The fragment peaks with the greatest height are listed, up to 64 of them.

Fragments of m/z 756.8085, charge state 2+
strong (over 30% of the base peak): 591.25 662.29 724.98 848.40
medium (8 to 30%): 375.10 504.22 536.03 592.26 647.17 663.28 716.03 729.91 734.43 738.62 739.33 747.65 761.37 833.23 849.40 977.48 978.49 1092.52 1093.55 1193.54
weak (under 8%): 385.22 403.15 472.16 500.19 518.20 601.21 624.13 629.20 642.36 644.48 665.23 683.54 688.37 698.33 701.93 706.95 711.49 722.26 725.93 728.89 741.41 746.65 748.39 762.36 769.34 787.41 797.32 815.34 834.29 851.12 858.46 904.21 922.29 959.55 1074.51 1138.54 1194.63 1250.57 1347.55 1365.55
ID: M(ox)N(deam)GTDESVASEAER
Probability correct: 0.98
Modifications: oxidation on M1 and deamidation on N2; Molecular formula: C57H93N17O29S; Precursor mass error: -1.4 ppm; Matched intensity: 59%; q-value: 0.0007; From protein: ABC transporter permease (JK351_14505, A0A8T5CEL9)
What each peak is: 375.10 (y3) | 403.15 (b4-H2O) | 504.22 (y4) | 518.20 (b5-H2O) | 536.03 (b5) | 591.25 (y5) | 592.26 (y5 iso1) | 647.17 (b6-H2O) | 662.29 (y6) | 663.28 (y6 iso1) | 665.23 (b6) | 747.65 (prec-H2O 2+) | 761.37 (y7) | 762.36 (y7 iso1) | 833.23 (b8-H2O) | 848.40 (y8) | 849.40 (y8 iso1) | 922.29 (b9) | 977.48 (y9) | 978.49 (y9 iso1) | 1074.51 (y10-H2O) | 1092.52 (y10) | 1093.55 (y10 iso1) | 1138.54 (b11) | 1193.54 (y11) | 1194.63 (y11 iso1) | 1250.57 (y12) | 1347.55 (y13-H2O) | 1365.55 (y13)

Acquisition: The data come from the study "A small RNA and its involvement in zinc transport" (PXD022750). The sample material stems from Haloferax volcanii. The study characterises the small RNA s479 of the halophilic archaeon Haloferax volcanii by comparing a s479 deletion strain with the wild type. Triplicate cultures of each strain were split into cytosolic and membrane fractions, and each fraction was analysed by label-free GeLC-MS/MS to find proteins under s479 control. Sample conditions: strain: H66; genotype: wild type; material: cells; extract: cytosolic fraction; medium: Hv-Ca medium with uracil; time: exponential phase (OD650 0.6-0.74). enzyme=trypsin. Acquired on LTQ Orbitrap Velos with CID. MS2 resolution: low (0.5 m/z tolerance).